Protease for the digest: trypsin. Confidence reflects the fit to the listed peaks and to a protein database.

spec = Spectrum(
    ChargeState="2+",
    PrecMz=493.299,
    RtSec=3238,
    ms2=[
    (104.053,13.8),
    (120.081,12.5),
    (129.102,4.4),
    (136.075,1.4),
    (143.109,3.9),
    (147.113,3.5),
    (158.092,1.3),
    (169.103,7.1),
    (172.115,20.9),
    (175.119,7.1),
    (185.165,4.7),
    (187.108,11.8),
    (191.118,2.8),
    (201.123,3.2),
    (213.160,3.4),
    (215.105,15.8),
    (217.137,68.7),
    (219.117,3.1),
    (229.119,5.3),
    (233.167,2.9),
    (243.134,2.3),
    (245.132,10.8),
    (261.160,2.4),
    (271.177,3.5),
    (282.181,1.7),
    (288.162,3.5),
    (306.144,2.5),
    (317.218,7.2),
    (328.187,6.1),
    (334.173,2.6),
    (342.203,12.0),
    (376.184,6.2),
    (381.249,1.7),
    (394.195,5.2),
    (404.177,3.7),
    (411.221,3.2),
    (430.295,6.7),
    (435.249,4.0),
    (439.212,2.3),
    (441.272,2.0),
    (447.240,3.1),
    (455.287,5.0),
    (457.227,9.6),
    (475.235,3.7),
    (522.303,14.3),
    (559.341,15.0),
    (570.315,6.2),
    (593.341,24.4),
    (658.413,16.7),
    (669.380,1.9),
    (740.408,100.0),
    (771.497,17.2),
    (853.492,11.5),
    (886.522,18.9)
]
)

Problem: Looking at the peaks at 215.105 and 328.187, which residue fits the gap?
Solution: The gap is 113.082, which matches leucine or isoleucine (L/I), residue mass 113.084.

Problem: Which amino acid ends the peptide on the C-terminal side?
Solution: Lysine [K].

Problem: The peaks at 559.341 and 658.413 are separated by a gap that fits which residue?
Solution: Measured gap 99.072 versus residue mass 99.068: a match to valine (V).

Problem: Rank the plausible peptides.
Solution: VDLVELVAK
Estimated confidence: very strong, 99%

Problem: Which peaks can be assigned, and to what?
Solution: 129.10 -> y1-H2O; 147.11 -> y1; 187.11 -> a2; 201.12 -> y2-NH3; 215.11 -> b2; 317.22 -> y3; 328.19 -> b3; 342.20 -> LVE internal; 435.25 -> y8-NH3 2+; 441.27 -> VELV internal; 455.29 -> LVEL internal; 457.23 -> DLVE internal; 559.34 -> y5; 658.41 -> y6; 669.38 -> b6; 771.50 -> y7; 886.52 -> y8

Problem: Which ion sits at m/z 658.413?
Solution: At m/z 658.413: y6, corresponding to the last 6 residues (VELVAK), charge 1+.

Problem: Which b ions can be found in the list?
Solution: b2, b3 and b6.

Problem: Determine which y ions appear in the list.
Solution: y1, y3, y5, y6, y7 and y8.